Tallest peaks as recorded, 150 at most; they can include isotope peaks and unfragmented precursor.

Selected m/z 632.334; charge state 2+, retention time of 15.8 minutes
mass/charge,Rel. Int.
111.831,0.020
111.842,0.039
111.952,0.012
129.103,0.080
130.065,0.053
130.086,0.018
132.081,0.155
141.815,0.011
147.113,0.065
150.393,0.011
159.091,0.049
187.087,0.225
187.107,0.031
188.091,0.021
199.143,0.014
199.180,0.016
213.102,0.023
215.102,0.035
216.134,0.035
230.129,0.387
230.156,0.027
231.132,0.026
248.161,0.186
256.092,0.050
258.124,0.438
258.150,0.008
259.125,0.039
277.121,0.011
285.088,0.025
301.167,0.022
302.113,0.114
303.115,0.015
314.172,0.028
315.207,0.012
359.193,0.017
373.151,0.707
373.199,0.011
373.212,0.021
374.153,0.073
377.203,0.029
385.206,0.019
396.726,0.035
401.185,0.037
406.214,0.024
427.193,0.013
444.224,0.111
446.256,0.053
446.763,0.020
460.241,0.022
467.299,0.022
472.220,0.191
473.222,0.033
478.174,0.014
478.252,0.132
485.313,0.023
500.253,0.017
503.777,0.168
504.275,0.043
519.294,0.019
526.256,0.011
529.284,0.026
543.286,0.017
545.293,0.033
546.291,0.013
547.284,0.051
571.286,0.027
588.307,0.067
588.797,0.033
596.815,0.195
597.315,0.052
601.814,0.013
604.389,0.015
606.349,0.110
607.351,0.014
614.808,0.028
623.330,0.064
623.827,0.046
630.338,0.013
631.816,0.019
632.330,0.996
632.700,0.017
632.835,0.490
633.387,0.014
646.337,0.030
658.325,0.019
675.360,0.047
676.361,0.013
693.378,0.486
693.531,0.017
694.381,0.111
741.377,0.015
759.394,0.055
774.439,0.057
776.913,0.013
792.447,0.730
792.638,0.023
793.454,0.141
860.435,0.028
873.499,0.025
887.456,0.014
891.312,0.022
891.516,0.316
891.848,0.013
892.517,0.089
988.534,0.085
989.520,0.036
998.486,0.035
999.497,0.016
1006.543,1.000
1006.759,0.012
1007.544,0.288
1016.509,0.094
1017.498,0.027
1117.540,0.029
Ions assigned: 129.103 = y1-H2O, 130.086 = y1-NH3, 147.113 = y1, 159.091 = imm. W, 187.107 = int(VS), 199.143 = int(VV), 215.102 = int(DV), 216.134 = int(SK), 230.129 = a2, 231.132 = a2 M+1, 248.161 = y2, 258.124 = b2, 259.125 = b2 M+1, 302.113 = int(WD), 303.115 = int(WD) M+1, 314.172 = int(DVV), 359.193 = y3-H2O, 373.151 = b3, 374.153 = b3 M+1, 377.203 = y3, 396.726 = y7++, 401.185 = int(WDV), 444.224 = a4, 446.256 = y8++, 460.241 = y4-H2O, 472.220 = b4, 473.222 = b4 M+1, 478.252 = y4, 500.253 = int(WDVV), 503.777 = y9++, 504.275 = y9++ M+1, 571.286 = b5, 588.307 = y10-NH3++, 596.815 = y10++, 597.315 = y10++ M+1, 606.349 = y5, 607.351 = y5 M+1, 623.330 = prec-H2O++, 623.827 = prec-H2O++ M+1, 632.330 = prec++, 632.835 = prec++ M+1, 658.325 = b6, 675.360 = y6-H2O, 676.361 = y6-H2O M+1, 693.378 = y6, 694.381 = y6 M+1, 774.439 = y7-H2O, 792.447 = y7, 793.454 = y7 M+1, 873.499 = y8-H2O, 887.456 = b8, 891.516 = y8, 892.517 = y8 M+1, 988.534 = y9-H2O, 989.520 = y9-NH3, 998.486 = b9-H2O, 999.497 = b9-H2O M+1, 1006.543 = y9, 1007.544 = y9 M+1, 1016.509 = b9, 1117.540 = b10
Candidate: AWDVVSKTETK
Reliability: very strong
Lower-ranked matches: -
Modified residues: none
Molecular formula: C56H90N14O19
Monoisotopic mass: 1262.6507 Da
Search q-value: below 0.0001
Source protein: Aspartate aminotransferase (aspC, Q6M080)
Residues: 211-221
Protein's organism: Methanococcus maripaludis
Observed mass: 1262.653 Da

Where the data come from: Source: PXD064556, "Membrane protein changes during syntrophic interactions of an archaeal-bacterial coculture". The study's record names Nitratidesulfovibrio vulgaris str. Hildenborough and Methanococcus maripaludis S2. Conditions of this sample: treatment: monoculture; material: whole cells; medium: CCMA medium, anaerobic, 37 °C; time: stationary phase. Protein cleavage by trypsin. The measurements used Orbitrap Exploris 480 as the mass spectrometer and HCD for fragmentation.